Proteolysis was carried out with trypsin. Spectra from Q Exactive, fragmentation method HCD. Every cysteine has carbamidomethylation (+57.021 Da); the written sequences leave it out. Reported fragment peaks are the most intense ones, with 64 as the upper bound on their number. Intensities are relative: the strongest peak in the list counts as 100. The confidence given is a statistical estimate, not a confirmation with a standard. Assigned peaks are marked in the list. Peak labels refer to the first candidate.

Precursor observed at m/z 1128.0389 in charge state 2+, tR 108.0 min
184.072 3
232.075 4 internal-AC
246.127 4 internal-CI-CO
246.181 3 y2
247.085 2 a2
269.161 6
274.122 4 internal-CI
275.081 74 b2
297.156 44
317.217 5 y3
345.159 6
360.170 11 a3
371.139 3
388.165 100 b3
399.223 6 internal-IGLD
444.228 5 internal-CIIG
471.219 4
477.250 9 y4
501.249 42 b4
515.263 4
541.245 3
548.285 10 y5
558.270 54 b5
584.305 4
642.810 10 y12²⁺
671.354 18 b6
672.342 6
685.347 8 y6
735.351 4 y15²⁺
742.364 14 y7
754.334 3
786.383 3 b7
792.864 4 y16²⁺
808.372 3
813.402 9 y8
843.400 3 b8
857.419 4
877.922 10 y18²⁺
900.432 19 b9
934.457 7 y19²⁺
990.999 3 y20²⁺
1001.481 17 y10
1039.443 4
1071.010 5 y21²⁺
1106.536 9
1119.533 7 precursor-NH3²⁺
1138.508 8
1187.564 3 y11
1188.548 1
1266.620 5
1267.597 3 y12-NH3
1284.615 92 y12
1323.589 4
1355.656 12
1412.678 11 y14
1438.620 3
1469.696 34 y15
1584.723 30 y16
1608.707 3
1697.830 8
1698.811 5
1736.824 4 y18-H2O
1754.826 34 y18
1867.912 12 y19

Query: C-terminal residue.
Lysine, i.e. K.

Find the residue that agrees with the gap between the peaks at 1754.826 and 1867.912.
The peaks are 113.086 apart, matching leucine or isoleucine (L/I) with residue mass 113.084.

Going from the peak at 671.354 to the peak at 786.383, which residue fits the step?
Measured gap 115.029 versus residue mass 115.027: a match to aspartate (D).

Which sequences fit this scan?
{"(carb)-ACIIGLDGGAPWTSAGHACAVK": "90%"}

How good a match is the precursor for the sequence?
theoretical_mz=1128.0384; error=+0.4 ppm.

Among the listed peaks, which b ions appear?
b2, b3, b4, b5, b6, b7, b8 and b9.

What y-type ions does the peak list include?
y2, y3, y4, y5, y6, y7, y8, y10, y11, y12, y14, y15, y16, y18, y19, y20 and y21.